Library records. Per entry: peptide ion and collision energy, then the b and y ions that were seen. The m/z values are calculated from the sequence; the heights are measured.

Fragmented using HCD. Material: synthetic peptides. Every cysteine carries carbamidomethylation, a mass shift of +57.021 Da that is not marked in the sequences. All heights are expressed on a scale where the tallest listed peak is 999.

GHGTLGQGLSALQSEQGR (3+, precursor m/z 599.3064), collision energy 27
• 1273.650,54 (y12)
• 1092.580,112 (b12)
• 979.496,412 (b11)
• 975.485,505 (y9)
• 908.458,121 (b10)
• 888.453,285 (y8)
• 821.426,199 (b9)
• 817.416,479 (y7)
• 708.342,447 (b8)
• 704.332,999 (y6)
• 651.321,154 (b7)
• 576.274,969 (y5)
• 523.262,51 (b6)
• 490.251,176 (b11^2)
• 489.242,209 (y4)
• 466.241,108 (b5)
• 454.733,121 (b10^2)
• 411.217,113 (b9^2)
• 409.212,47 (y7^2)
• 360.199,190 (y3)
• 354.675,121 (b8^2)
• 352.670,115 (y6^2)
• 326.164,63 (b7^2)
• 232.140,126 (y2)
• 175.119,69 (y1)

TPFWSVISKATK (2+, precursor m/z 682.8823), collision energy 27
• 1263.710,15 (y11)
• 1218.652,75 (b11)
• 1166.657,320 (y10)
• 1117.604,80 (b10)
• 1046.567,28 (b9)
• 1019.588,560 (y9)
• 918.472,26 (b8)
• 833.509,999 (y8)
• 831.440,66 (b7)
• 746.477,267 (y7)
• 718.356,92 (b6)
• 647.409,303 (y6)
• 632.358,854 (y11^2)
• 619.287,92 (b5)
• 609.830,54 (b11^2)
• 583.832,543 (y10^2)
• 559.306,25 (b10^2)
• 534.325,265 (y5)
• 532.255,261 (b4)
• 510.298,72 (y9^2)
• 447.293,77 (y4)
• 346.176,460 (b3)
• 319.198,135 (y3)
• 248.160,151 (y2)
• 199.108,287 (b2)
• 147.113,161 (y1)

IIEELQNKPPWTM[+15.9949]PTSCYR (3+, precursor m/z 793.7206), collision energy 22
• 1411.613,163 (y11)
• 1076.993,999 (y17^2)
• 1031.428,165 (y8)
• 1012.472,431 (y16^2)
• 968.541,76 (b8)
• 947.951,481 (y15^2)
• 930.381,231 (y7)
• 891.409,905 (y14^2)
• 827.379,650 (y13^2)
• 798.908,126 (b13^2)
• 783.345,850 (y6)
• 770.358,306 (y12^2)
• 726.403,194 (b6)
• 725.390,82 (b12^2)
• 706.310,781 (y11^2)
• 598.345,227 (b5)
• 485.261,583 (b4)
• 392.176,119 (y6^2)
• 356.218,213 (b3)
• 227.175,688 (b2)
• 175.119,34 (y1)

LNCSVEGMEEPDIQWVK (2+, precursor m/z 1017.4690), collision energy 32
• 1646.773,134 (y14)
• 1559.741,108 (y13)
• 1460.673,453 (y12)
• 1331.630,599 (y11)
• 1274.609,150 (y10)
• 1149.455,41 (b10)
• 1143.568,297 (y9)
• 1014.525,273 (y8)
• 885.483,999 (y7)
• 788.430,54 (y6)
• 703.308,66 (b6)
• 673.403,359 (y5)
• 574.265,45 (b5)
• 560.319,367 (y4)
• 475.197,76 (b4)
• 432.261,410 (y3)
• 388.165,307 (b3)
• 246.181,111 (y2)
• 228.134,427 (b2)
• 147.113,167 (y1)

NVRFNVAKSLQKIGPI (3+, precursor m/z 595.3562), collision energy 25
• 983.625,161 (y9)
• 929.532,208 (b8)
• 855.530,701 (y8)
• 801.437,999 (b7)
• 785.975,86 (y14^2)
• 778.457,398 (b14^2)
• 768.498,246 (y7)
• 749.946,454 (b13^2)
• 730.399,444 (b6)
• 707.924,59 (y13^2)
• 693.404,228 (b12^2)
• 655.414,434 (y6)
• 631.331,180 (b5)
• 629.357,122 (b11^2)
• 565.327,250 (b10^2)
• 527.835,129 (y10^2)
• 527.355,171 (y5)
• 517.288,36 (b4)
• 508.785,387 (b9^2)
• 492.316,403 (y9^2)
• 465.269,113 (b8^2)
• 428.269,80 (y8^2)
• 401.222,82 (b7^2)
• 399.260,34 (y4)
• 365.703,205 (b6^2)
• 316.169,46 (b5^2)
• 286.176,329 (y3)
• 229.155,865 (y2)
• 132.102,188 (y1)

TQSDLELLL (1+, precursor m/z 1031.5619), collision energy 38
• 674.299,70 (b6)
• 545.257,172 (b5)
• 432.173,425 (b4)
• 317.146,190 (b3)
• 245.186,47 (y2)
• 230.114,999 (b2)

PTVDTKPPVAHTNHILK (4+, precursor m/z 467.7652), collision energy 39
• 1226.700,102 (y11)
• 1129.648,162 (y10)
• 1032.595,90 (y9)
• 935.520,31 (b9)
• 933.526,243 (y8)
• 862.489,179 (y7)
• 748.386,49 (b14^2)
• 725.430,295 (y6)
• 679.857,43 (b13^2)
• 642.346,202 (b6)
• 624.383,105 (y5)
• 613.854,558 (y11^2)
• 572.311,32 (b11^2)
• 565.327,368 (y10^2)
• 557.318,64 (y15^3)
• 516.801,118 (y9^2)
• 514.251,97 (b5)
• 510.340,124 (y4)
• 467.267,119 (y8^2)
• 431.748,120 (y7^2)
• 413.203,942 (b4)
• 409.572,60 (y11^3)
• 377.221,94 (y10^3)
• 373.281,146 (y3)
• 370.203,73 (b7^2)
• 298.176,125 (b3)
• 260.197,695 (y2)
• 199.108,958 (b2)
• 147.113,999 (y1)

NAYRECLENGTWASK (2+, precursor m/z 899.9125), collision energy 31
• 1652.712,124 (b14)
• 1565.680,306 (b13)
• 1494.643,222 (b12)
• 1308.564,639 (b11)
• 1294.573,53 (y11)
• 1207.516,214 (b10)
• 1165.531,38 (y10)
• 1150.495,242 (b9)
• 1036.452,442 (b8)
• 1005.500,52 (y9)
• 907.409,184 (b7)
• 892.416,417 (y8)
• 807.372,47 (y13^2)
• 794.325,129 (b6)
• 783.344,38 (b13^2)
• 763.373,197 (y7)
• 747.825,39 (b12^2)
• 654.786,114 (b11^2)
• 649.330,186 (y6)
• 634.294,62 (b5)
• 604.262,185 (b10^2)
• 592.309,103 (y5)
• 575.751,60 (b9^2)
• 518.729,38 (b8^2)
• 505.252,102 (b4)
• 491.261,498 (y4)
• 349.151,75 (b3)
• 305.182,822 (y3)
• 234.145,999 (y2)
• 186.087,109 (b2)
• 147.113,363 (y1)

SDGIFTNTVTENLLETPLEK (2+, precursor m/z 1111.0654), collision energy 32
• 1848.959,97 (y16)
• 1701.891,184 (y15)
• 1600.843,173 (y14)
• 1486.800,173 (y13)
• 1392.664,27 (b13)
• 1385.752,240 (y12)
• 1286.684,559 (y11)
• 1279.580,7 (b12)
• 1185.636,163 (y10)
• 1056.594,197 (y9)
• 942.551,92 (y8)
• 935.447,14 (b9)
• 836.378,39 (b8)
• 829.467,238 (y7)
• 735.331,30 (b7)
• 716.383,250 (y6)
• 621.288,49 (b6)
• 587.340,509 (y5)
• 520.240,63 (b5)
• 486.292,999 (y4)
• 389.239,48 (y3)
• 373.172,198 (b4)
• 276.155,117 (y2)
• 260.088,448 (b3)
• 203.066,61 (b2)
• 147.113,35 (y1)

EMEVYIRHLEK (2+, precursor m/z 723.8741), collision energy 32
• 1300.635,130 (b10)
• 1186.658,475 (y9)
• 1171.593,199 (b9)
• 1057.615,492 (y8)
• 958.547,999 (y7)
• 921.450,171 (b7)
• 795.484,389 (y6)
• 682.399,366 (y5)
• 659.353,267 (y10^2)
• 650.821,269 (b10^2)
• 593.833,217 (y9^2)
• 586.300,72 (b9^2)
• 529.311,221 (y8^2)
• 526.298,164 (y4)
• 489.201,128 (b4)
• 479.777,151 (y7^2)
• 390.133,517 (b3)
• 389.239,167 (y3)
• 276.155,216 (y2)
• 261.090,414 (b2)
• 147.113,268 (y1)

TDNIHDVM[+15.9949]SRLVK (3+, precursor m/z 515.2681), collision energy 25
• 749.434,39 (y6)
• 721.875,330 (y12^2)
• 699.346,360 (b12^2)
• 696.295,119 (b6)
• 664.361,999 (y11^2)
• 649.812,141 (b11^2)
• 607.340,288 (y10^2)
• 602.398,39 (y5)
• 593.269,35 (b10^2)
• 581.268,57 (b5)
• 550.798,971 (y9^2)
• 482.268,163 (y8^2)
• 444.209,75 (b4)
• 424.755,227 (y7^2)
• 398.185,41 (b7^2)
• 331.125,168 (b3)
• 217.082,348 (b2)
• 147.113,284 (y1)

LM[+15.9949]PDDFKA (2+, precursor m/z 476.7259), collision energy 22
• 863.397,2 (b7)
• 839.360,20 (y7)
• 735.302,26 (b6)
• 692.325,999 (y6)
• 595.272,6 (y5)
• 588.233,41 (b5)
• 480.245,12 (y4)
• 473.206,2 (b4)
• 432.202,14 (b7^2)
• 420.184,43 (y7^2)
• 365.218,73 (y3)
• 346.666,19 (y6^2)
• 261.127,517 (b2)
• 218.150,12 (y2)

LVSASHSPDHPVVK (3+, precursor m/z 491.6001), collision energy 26
• 878.473,25 (y8)
• 791.441,39 (y7)
• 680.354,176 (y13^2)
• 663.844,11 (b13^2)
• 630.820,999 (y12^2)
• 614.309,12 (b12^2)
• 587.304,37 (y11^2)
• 579.361,27 (y5)
• 551.786,44 (y10^2)
• 516.249,8 (b10^2)
• 508.270,23 (y9^2)
• 442.302,35 (y4)
• 439.740,9 (y8^2)
• 396.224,7 (y7^2)
• 300.192,7 (b3)
• 246.181,20 (y2)
• 213.160,155 (b2)
• 173.128,4 (y3^2)
• 147.113,25 (y1)

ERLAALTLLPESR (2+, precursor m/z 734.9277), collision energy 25
• 1294.737,48 (b12)
• 1207.704,612 (b11)
• 1183.704,133 (y11)
• 1070.620,52 (y10)
• 999.583,32 (y9)
• 981.609,216 (b9)
• 928.546,51 (y8)
• 868.525,36 (b8)
• 815.462,68 (y7)
• 714.414,70 (y6)
• 670.406,955 (y12^2)
• 654.393,33 (b6)
• 601.330,51 (y5)
• 488.246,174 (y4)
• 399.235,24 (b3)
• 286.151,113 (b2)
• 262.151,999 (y2)
• 175.119,122 (y1)